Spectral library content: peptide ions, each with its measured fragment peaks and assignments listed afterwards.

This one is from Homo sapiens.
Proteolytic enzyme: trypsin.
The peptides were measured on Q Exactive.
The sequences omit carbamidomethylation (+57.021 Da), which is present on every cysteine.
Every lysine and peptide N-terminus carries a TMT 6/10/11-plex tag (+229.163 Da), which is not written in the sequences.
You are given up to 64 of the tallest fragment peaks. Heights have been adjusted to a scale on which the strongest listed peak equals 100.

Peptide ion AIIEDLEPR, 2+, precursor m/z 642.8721
> 110.071, 3
> 115.086, 4
> 119.049, 5
> 120.081, 91
> 136.076, 100
> 140.082, 5
> 158.092, 5 [y1-NH3]
> 165.102, 3
> 169.133, 2
> 175.119, 18 [y1]
> 175.156, 3
> 176.159, 6
> 188.159, 7
> 197.128, 5
> 201.123, 2
> 230.170, 53 [cleaved tag]
> 241.081, 3
> 244.165, 3
> 249.159, 12
> 255.145, 13 [y2-NH3]
> 267.148, 2
> 272.171, 36 [y2]
> 273.212, 6 [a1]
> 301.207, 14 [b1]
> 315.259, 2
> 331.217, 5
> 344.694, 2
> 359.212, 13
> 376.275, 36
> 386.297, 4 [a2]
> 388.186, 5
> 414.291, 12 [b2]
> 446.245, 3
> 463.307, 25
> 487.308, 3
> 494.281, 3
> 505.317, 23
> 514.296, 9 [y4]
> 522.275, 9
> 527.374, 5 [b3]
> 545.313, 3
> 578.334, 17
> 603.319, 2
> 604.323, 3
> 620.345, 18
> 623.321, 6
> 629.327, 2 [y5]
> 651.318, 12
> 656.415, 4 [b4]
> 676.353, 3
> 689.365, 5
> 706.394, 4
> 752.364, 7
> 771.444, 24 [b5]
> 780.361, 23
> 783.407, 8
> 881.407, 10
> 884.527, 3 [b6]
> 909.402, 23
> 984.536, 2 [y8]
> 1028.475, 3
> 1056.470, 4
> 1126.609, 4
> 1127.606, 6
Confidence: 0.99

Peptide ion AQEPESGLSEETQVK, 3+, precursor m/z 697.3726
> 119.081, 4
> 120.080, 5
> 158.092, 5
> 175.119, 9
> 176.159, 6
> 183.113, 7
> 188.159, 8
> 189.087, 11 [ES-CO internal]
> 195.076, 6
> 199.071, 6 [ES-H2O internal]
> 199.107, 4 [EP-CO internal]
> 212.103, 4 [TQ-H2O internal]
> 213.087, 7
> 217.081, 15 [ES internal]
> 227.102, 9 [EP internal]
> 230.113, 9 [TQ internal]
> 230.170, 50 [cleaved tag]
> 240.097, 4
> 240.134, 5
> 241.081, 7
> 248.180, 5
> 273.212, 8 [a1]
> 278.673, 6
> 296.123, 10
> 301.207, 17 [b1]
> 331.208, 7
> 345.196, 4
> 346.124, 4 [SEE internal]
> 376.275, 89 [y1]
> 401.270, 7 [a2]
> 429.265, 36 [b2]
> 455.725, 4
> 458.280, 4
> 460.223, 7
> 460.251, 4
> 475.343, 58 [y2]
> 489.358, 6
> 530.313, 24 [a3]
> 558.307, 100 [b3]
> 586.375, 14 [y3-NH3]
> 603.401, 21 [y3]
> 655.360, 5 [b4]
> 704.449, 23 [y4]
> 706.387, 7
> 756.407, 10 [a5]
> 784.402, 29 [b5]
> 815.482, 4 [y5-H2O]
> 833.492, 8 [y5]
> 843.438, 6 [a6]
> 853.423, 5 [b6-H2O]
> 871.434, 16 [b6]
> 900.459, 4 [a7]
> 904.427, 6
> 905.429, 7
> 910.444, 11 [b7-H2O]
> 928.455, 51 [b7]
> 962.525, 4 [y6]
> 1013.544, 9 [a8]
> 1041.538, 10 [b8]
> 1049.566, 5 [y7]
> 1110.559, 4 [b9-H2O]
> 1235.656, 4
> 1236.654, 7
> 1237.641, 4
Confidence: 0.99

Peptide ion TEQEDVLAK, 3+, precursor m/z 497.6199
> 110.071, 9
> 112.086, 4
> 115.086, 4
> 116.070, 6
> 120.081, 12
> 136.075, 7
> 157.133, 6
> 158.092, 10
> 175.119, 32
> 175.156, 6
> 176.159, 10
> 185.164, 3
> 187.108, 6
> 188.160, 8
> 195.076, 4
> 198.076, 12
> 199.071, 3
> 227.066, 5 [ED-H2O internal]
> 230.170, 60 [cleaved tag]
> 241.082, 8
> 245.077, 4 [ED internal]
> 248.180, 19
> 262.151, 5
> 287.191, 5
> 288.203, 14
> 303.223, 4 [a1]
> 313.206, 6
> 331.217, 16 [b1]
> 331.254, 3
> 333.188, 4
> 343.209, 3
> 349.244, 5
> 359.212, 11
> 376.275, 61 [y1]
> 377.239, 9
> 383.204, 4
> 398.224, 3
> 400.231, 8
> 432.266, 8 [a2]
> 446.309, 3
> 447.312, 87 [y2]
> 448.275, 4
> 458.281, 3
> 460.259, 34 [b2]
> 464.270, 4
> 477.286, 12
> 490.252, 9
> 531.262, 3
> 560.327, 7 [a3]
> 560.396, 37 [y3]
> 577.314, 8
> 586.331, 9
> 588.318, 31 [b3]
> 659.466, 4 [y4]
> 678.364, 4
> 689.366, 5 [a4]
> 706.358, 6
> 717.359, 16 [b4]
> 760.402, 8
> 815.360, 3 [b5-NH3]
> 832.386, 100 [b5]
> 835.430, 6
> 836.432, 6
> 931.456, 5 [b6]
Confidence: 0.99

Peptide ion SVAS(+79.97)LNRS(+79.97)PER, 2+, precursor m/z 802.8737
> 110.071, 9
> 112.087, 15 [imm(R-NH3)]
> 115.086, 8
> 141.102, 6
> 173.149, 19
> 175.119, 42 [y1]
> 175.156, 8
> 186.153, 8
> 199.107, 6
> 227.102, 12
> 230.170, 75 [cleaved tag]
> 255.097, 6
> 289.207, 14 [a1]
> 317.202, 37 [b1]
> 341.182, 6
> 376.275, 7
> 388.275, 15 [a2]
> 401.213, 36 [y3]
> 416.270, 26 [b2]
> 459.313, 7 [a3]
> 470.236, 10 [y4-H3PO4]
> 470.283, 9 [b7-H3PO4^2]
> 473.329, 9
> 487.307, 24 [b3]
> 499.802, 7
> 504.791, 10
> 513.799, 11
> 556.327, 16 [b4-H3PO4]
> 574.340, 10
> 612.849, 10
> 617.839, 7
> 626.351, 7
> 626.844, 28
> 635.361, 7
> 635.850, 19
> 641.419, 6
> 644.319, 24
> 665.874, 6
> 669.414, 8 [b5-H3PO4]
> 674.879, 26
> 682.387, 7
> 683.884, 100
> 692.890, 39
> 695.891, 12
> 696.382, 43
> 704.895, 73
> 713.901, 76
> 753.887, 7 [precursor-H3PO4^2]
> 783.456, 7 [b6-H3PO4]
> 880.460, 6
> 897.536, 6
> 905.459, 10
> 997.466, 6
> 1008.580, 9
> 1026.589, 6
> 1194.630, 6
> 1210.637, 7
> 1211.651, 7
> 1212.644, 19
> 1230.658, 6
> 1237.637, 7
> 1252.676, 7
> 1254.662, 10
> 1269.707, 7
Confidence: 0.99

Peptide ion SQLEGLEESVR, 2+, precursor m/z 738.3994
> 112.086, 6 [imm(R-NH3)]
> 115.086, 6
> 116.070, 11
> 142.097, 6
> 143.117, 6 [GL-CO internal]
> 158.092, 23 [y1-NH3]
> 159.112, 14 [SV-CO internal]
> 171.112, 7 [GL internal]
> 175.119, 75 [y1]
> 175.156, 5
> 176.159, 12
> 187.071, 6 [EG internal]
> 187.107, 8 [SV internal]
> 188.159, 20
> 197.128, 7
> 213.086, 5
> 229.129, 5
> 230.170, 100 [cleaved tag]
> 241.081, 6 [EE-H2O internal]
> 243.133, 10 [LE internal]
> 257.160, 7 [y2-NH3]
> 259.092, 7 [EE internal]
> 274.187, 9 [y2]
> 289.206, 13 [a1]
> 300.155, 8 [LEG internal]
> 315.259, 7
> 317.201, 25 [b1]
> 328.114, 5
> 343.254, 6
> 344.193, 7 [y3-NH3]
> 361.218, 28 [y3]
> 376.275, 12
> 411.187, 6
> 417.265, 14 [a2]
> 445.260, 38 [b2]
> 460.287, 5
> 472.296, 6
> 490.260, 24 [y4]
> 530.348, 10 [a3]
> 558.344, 23 [b3]
> 587.323, 14
> 619.302, 5 [y5]
> 638.432, 9
> 687.385, 31 [b4]
> 744.407, 44 [b5]
> 773.385, 8
> 789.407, 33 [y7]
> 829.494, 11 [a6]
> 857.489, 27 [b6]
> 888.475, 14
> 889.477, 17
> 918.450, 11 [y8]
> 986.535, 21 [b7]
> 1004.504, 5
> 1031.535, 12 [y9]
> 1115.576, 10 [b8]
> 1142.568, 6 [y10-NH3]
> 1159.595, 7 [y10]
> 1184.598, 5 [b9-H2O]
> 1246.628, 14
> 1299.652, 6
> 1300.645, 16
> 1317.663, 37
> 1318.662, 61
Confidence: 0.99